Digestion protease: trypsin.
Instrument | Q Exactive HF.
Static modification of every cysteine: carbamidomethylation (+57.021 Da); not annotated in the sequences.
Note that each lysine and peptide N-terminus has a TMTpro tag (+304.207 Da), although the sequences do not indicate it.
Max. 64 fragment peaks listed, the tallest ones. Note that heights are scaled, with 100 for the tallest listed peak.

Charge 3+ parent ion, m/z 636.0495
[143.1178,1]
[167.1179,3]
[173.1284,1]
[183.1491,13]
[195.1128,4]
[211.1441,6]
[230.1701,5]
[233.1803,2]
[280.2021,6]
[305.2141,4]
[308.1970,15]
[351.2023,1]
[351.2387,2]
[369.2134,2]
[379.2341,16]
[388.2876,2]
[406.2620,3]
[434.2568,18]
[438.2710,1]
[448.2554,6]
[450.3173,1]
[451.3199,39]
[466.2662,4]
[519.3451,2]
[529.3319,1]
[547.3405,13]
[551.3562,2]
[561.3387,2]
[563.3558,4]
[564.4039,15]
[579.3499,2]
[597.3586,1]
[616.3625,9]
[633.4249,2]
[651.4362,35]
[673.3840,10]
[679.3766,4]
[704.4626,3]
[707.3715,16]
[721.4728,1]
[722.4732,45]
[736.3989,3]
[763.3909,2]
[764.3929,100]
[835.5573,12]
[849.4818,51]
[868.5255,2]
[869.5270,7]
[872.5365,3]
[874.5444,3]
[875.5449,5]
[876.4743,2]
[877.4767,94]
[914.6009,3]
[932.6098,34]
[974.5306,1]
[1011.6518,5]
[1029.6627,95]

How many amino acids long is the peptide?
12 amino acid residues.

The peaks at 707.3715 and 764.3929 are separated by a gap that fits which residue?
The gap comes to 57.0214. The residue that fits is glycine (G), residue mass 57.0215.

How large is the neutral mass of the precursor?
Applying (m/z − 1.00728) × 3 yields 1905.127 Da.

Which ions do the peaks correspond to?
y1 +K at 451.3199; y2 +L at 564.4039; y3 +S at 651.4362; y4 +A at 722.4732; y5 +I at 835.5573; y6 +P at 932.6098; y7 +P at 1029.6627; b1 +E at 434.2568; b2 +L at 547.3405; b3 +C at 707.3715; b4 +G at 764.3929; b5 +L at 877.4767; b6 +P at 974.5306; y3-H2O at 633.4249; y4-H2O at 704.4626; y6-H2O at 914.6009; y7-H2O at 1011.6518; b2-H2O at 529.3319; a1 at 406.2620; a2 at 519.3451; a3 at 679.3766; a4 at 736.3989; a5 at 849.4818; internal-PP-CO at 167.1179; internal-LP-CO at 183.1491; internal-PP at 195.1128; internal-LP at 211.1441; internal-LPP at 308.1970; internal-PIAS at 369.2134; internal-PPIA at 379.2341; internal-PPIAS at 466.2662; internal-PPIASL at 579.3499; cleaved tag at 305.2141

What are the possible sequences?
ELCGLPPIASLK
Confidence: 0.99
Competing matches: nothing close

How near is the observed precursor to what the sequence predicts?
Calculated m/z: 636.0491; error: +0.6 ppm.

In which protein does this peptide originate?
Inactive phospholipase C-like protein 1 (Plcl1, Q62688), residues 914 to 925.